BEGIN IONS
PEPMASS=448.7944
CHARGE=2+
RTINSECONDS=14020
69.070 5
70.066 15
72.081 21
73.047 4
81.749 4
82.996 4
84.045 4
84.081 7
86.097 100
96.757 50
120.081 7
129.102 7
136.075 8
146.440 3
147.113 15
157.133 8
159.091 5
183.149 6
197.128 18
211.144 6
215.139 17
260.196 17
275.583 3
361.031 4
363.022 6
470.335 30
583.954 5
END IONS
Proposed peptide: EIAIPILK
Confidence: 90%
Modifications: none
Share of listed intensity explained: 59%
Bond coverage: 3 of 7
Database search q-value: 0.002
Measured neutral mass: 895.574 Da
Order taken from the database: E1-I4, P5-I6
Peak annotations:
86.097 immonium L/I
470.335 y4
215.139 a2
260.196 y2
147.113 y1
70.066 immonium P
129.102 y1-H2O
84.081 immonium K-NH3
183.149 internal IP-CO
211.144 internal IP
84.045 immonium E-H2O

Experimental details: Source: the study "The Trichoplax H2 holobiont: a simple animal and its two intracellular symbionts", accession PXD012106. Sample from Trichoplax sp. H2. The sample: material: whole animals. Proteolysis: trypsin. The spectra come from Q Exactive, and fragmentation was by HCD.